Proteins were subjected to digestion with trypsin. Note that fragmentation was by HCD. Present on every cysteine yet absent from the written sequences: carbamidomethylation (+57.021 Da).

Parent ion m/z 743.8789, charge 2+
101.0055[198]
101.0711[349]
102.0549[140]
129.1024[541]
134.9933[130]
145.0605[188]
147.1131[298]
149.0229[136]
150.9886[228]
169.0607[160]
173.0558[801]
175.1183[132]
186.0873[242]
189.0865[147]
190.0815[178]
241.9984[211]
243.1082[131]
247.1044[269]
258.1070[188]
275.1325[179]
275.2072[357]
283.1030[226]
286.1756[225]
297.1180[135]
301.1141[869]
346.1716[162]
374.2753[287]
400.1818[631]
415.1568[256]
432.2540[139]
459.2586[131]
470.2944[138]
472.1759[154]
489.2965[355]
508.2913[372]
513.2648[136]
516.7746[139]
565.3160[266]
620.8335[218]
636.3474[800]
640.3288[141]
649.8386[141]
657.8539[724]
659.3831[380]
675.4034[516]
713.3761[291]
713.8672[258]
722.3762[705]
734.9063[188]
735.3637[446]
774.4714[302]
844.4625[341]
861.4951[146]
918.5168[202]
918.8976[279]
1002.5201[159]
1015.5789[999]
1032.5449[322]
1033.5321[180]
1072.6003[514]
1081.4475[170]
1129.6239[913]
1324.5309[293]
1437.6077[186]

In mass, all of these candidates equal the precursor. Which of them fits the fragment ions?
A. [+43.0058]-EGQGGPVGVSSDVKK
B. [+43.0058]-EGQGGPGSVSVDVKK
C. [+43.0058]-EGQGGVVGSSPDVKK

[+43.0058]-EGQGGPGSVSVDVKK, choice B.

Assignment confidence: 98%
Peak labels: 101.0711: Imm-Q, 102.0549: Imm-E, 129.1024: y1-H2O, 145.0605: a1, 147.1131: y1, 173.0558: b1, 186.0873: int(GQ), 243.1082: int(GQG), 275.2072: y2, 286.1756: int(VSV), 374.2753: y3, 415.1568: b4, 472.1759: b5, 489.2965: y4, 508.2913: y10++, 565.3160: y12++, 620.8335: y13-NH3++, 657.8539: y14++, 675.4034: y6, 735.3637: p-NH3++, 774.4714: y7, 861.4951: y8, 918.5168: y9, 1015.5789: y10, 1072.6003: y11, 1129.6239: y12